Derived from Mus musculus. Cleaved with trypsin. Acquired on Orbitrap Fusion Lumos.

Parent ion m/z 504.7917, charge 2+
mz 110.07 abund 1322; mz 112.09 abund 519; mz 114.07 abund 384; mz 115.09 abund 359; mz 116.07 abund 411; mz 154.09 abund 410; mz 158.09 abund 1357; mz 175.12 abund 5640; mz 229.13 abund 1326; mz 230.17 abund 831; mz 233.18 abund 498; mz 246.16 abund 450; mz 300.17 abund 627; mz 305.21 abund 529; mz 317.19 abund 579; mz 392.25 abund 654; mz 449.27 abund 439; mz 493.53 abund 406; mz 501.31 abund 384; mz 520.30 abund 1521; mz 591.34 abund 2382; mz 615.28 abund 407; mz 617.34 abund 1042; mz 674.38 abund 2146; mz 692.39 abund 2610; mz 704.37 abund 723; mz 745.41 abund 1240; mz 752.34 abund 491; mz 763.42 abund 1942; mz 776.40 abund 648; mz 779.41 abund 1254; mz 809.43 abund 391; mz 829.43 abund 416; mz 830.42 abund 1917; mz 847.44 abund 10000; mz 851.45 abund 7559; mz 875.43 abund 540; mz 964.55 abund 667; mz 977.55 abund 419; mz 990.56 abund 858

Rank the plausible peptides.
1) (+304.21)-SGAATAAR (very strong)

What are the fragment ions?
y1 (175.12); b5 (692.39); b4 (591.34); b5-H2O (674.38); b6 (763.42); b3 (520.30); y1-NH3 (158.09); y2-NH3 (229.13); b6-H2O (745.41); y7 (617.34); b1 (392.25); y3-NH3 (300.17); y3 (317.19); intact tag (305.21); immonium R-NH3 (112.09); y2 (246.16); b2 (449.27)

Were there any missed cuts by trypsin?
There are none.